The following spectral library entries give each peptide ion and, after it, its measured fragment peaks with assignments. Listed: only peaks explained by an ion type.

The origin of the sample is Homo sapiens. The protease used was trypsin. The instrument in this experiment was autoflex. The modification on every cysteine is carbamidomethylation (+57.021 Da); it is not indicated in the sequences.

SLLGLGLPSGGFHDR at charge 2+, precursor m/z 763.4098
201.125 = 26 b(2)
314.205 = 65 b(3)
341.218 = 46 internal LGLG
353.217 = 56 b(4)-18
371.222 = 66 b(4)
436.702 = 28 y(8)^2+
523.323 = 110 b(6)-18
541.331 = 194 b(6)
556.253 = 23 y(4)-18
578.298 = 66 y(11)^2+
626.424 = 61 a(7)
636.412 = 36 b(7)-18
654.415 = 94 b(7)
663.352 = 42 y(13)^2+
688.311 = 110 y(6)
754.390 = 23 parent-18^2+
754.908 = 65 parent-17^2+
872.400 = 999 y(8)
985.482 = 141 y(9)
1025.472 = 34 y(10)-17
1042.507 = 290 y(10)
1155.599 = 85 y(11)
1212.620 = 82 y(12)
Match confidence: 99%

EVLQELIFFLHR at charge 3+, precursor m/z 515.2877
229.121 = 83 b(2)
312.173 = 130 y(2)
425.264 = 250 y(3)
572.324 = 609 y(4)
581.283 = 91 b(5)-18
593.327 = 89 y(9)-17^2+
702.362 = 123 y(5)-17
719.398 = 999 y(5)
832.479 = 662 y(6)
945.572 = 68 y(7)
946.580 = 69 y(7) M+1
1074.602 = 212 y(8)
Match confidence: 99%